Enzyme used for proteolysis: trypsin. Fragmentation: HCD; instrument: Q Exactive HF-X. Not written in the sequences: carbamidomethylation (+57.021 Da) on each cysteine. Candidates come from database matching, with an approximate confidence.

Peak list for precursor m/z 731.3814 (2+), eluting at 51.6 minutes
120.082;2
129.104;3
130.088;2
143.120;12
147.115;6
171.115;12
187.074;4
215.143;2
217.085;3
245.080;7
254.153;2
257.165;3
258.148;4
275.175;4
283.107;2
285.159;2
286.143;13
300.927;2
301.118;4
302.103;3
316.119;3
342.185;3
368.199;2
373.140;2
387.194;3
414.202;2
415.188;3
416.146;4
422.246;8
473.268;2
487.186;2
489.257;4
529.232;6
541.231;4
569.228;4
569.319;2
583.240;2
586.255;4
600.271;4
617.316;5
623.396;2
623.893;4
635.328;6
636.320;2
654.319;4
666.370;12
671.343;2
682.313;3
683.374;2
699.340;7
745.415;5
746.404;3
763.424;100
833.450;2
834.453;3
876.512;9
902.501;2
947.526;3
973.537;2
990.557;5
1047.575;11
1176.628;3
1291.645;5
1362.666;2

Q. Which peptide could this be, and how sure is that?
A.
1. VADEGNLPPFFQK | 0.99

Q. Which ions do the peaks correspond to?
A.
120.08 Imm-F
129.10 y1-H2O
130.09 y1-NH3
143.12 a2
147.12 y1
171.12 b2
187.07 internal AD
217.09 internal DE-CO
245.08 internal DE
257.17 y2-H2O
258.15 a3
275.18 y2
283.11 internal EGN-H2O
285.16 internal GNL
286.14 b3
301.12 internal EGN
302.10 internal DEG
316.12 internal ADE
342.19 internal PPF
373.14 internal ADEG
387.19 a4
414.20 internal EGNL
415.19 b4
416.15 internal DEGN
422.25 y3
489.26 internal PPFF
569.23 b6-NH3
569.32 y4
586.26 b6
617.32 internal PPFFQ
666.37 y5
671.34 a7
682.31 b7-NH3
699.34 b7
746.40 y6-NH3
763.42 y6
876.51 y7
990.56 y8
1047.58 y9
1176.63 y10
1291.65 y11

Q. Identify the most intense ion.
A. Ion: y6. m/z: 763.424. Corresponds to the last 6 residues (PPFFQK), charge 1+.

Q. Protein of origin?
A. Amino acid permease (tyrP, A0A2R8A3L9, Carnobacterium divergens), residues 313 to 325 (not unique: other genes encoding it, 1).

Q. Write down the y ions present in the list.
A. y1, y2, y3, y4, y5, y6, y7, y8, y9, y10 and y11.

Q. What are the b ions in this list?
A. b2, b3, b4, b6 and b7.